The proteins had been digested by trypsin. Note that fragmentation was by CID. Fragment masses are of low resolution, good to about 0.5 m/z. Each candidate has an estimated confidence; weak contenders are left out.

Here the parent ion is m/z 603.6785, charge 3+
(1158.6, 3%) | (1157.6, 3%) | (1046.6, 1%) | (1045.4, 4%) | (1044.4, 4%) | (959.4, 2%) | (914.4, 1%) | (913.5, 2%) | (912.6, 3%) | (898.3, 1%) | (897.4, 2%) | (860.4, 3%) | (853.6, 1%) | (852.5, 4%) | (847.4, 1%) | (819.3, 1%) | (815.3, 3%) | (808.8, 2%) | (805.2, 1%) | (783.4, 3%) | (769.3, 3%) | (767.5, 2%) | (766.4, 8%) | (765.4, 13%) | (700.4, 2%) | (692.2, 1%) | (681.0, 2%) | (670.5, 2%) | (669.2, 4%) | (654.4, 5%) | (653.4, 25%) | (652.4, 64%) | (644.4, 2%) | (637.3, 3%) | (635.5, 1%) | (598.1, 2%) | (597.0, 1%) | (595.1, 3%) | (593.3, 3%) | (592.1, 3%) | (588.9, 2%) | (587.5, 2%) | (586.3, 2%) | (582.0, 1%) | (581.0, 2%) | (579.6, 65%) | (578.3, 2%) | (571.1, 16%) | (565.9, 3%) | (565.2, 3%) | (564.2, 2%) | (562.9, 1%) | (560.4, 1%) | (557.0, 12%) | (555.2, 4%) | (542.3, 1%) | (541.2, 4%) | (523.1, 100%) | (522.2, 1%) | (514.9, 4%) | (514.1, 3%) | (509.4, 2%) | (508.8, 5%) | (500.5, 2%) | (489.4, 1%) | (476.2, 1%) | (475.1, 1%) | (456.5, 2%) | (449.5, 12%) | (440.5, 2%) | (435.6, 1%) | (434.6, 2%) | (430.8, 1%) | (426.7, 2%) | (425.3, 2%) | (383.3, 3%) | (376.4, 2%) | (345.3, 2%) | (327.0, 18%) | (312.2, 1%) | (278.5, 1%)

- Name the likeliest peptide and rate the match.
  (tmt)-DPVQNNFIPPIVAR
Match confidence: 0.99

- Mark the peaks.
  555.2: y5
652.4: y6
765.4: y7
383.3: y7++
912.6: y8
571.1: y10++
541.2: b3
669.2: b4
783.4: b5
897.4: b6
449.5: b6++
1044.4: b7
523.1: b7++
1157.6: b8
579.6: b8++
327.0: y3-H2O or y6++
542.3: b3 isotope
653.4: y6 isotope
766.4: y7 isotope
898.3: b6 isotope
913.5: y8 isotope